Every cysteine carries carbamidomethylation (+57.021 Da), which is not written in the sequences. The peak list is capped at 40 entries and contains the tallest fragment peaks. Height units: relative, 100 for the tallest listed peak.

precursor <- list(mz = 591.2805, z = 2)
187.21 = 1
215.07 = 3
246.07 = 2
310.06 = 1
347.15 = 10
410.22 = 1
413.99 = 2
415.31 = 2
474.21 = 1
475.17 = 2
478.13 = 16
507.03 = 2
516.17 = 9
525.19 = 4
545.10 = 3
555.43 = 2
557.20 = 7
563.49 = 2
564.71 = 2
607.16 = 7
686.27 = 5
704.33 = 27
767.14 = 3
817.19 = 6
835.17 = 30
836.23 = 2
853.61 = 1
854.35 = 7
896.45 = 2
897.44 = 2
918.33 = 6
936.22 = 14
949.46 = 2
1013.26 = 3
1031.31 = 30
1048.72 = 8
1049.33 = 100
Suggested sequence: LTLSCEMTIN [0.99]
Modified residues: only the fixed ones; Molecular formula: C48H84N12O18S2; Matched intensity: 85%; Bond coverage: 8 of 9; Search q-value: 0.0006; Protein match: Ribonuclease R (rnr, O32231)
Peaks accounted for: {"b2": 215.07, "y2": 246.07, "y3": 347.15, "b4": 415.31, "y4": 478.13, "b5-H2O": 557.20, "y5": 607.16, "b6-H2O": 686.27, "b6": 704.33, "y6": 767.14, "b7-H2O": 817.19, "b7": 835.17, "y7": 854.35, "b8-H2O": 918.33, "b8": 936.22, "y8-H2O": 949.46, "b9-H2O": 1031.31, "b9": 1049.33}

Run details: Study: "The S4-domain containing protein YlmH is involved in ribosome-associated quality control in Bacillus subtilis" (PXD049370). The sample was taken from Bacillus subtilis subsp. subtilis str. 168. Recorded for this sample: strain: 168; material: cells; medium: LB; extract: anti-FLAG affinity pull-down, in-gel tryptic digest. Protease: trypsin. MS used: Q Exactive Plus. Fragment masses are of low resolution, good to about 0.5 m/z.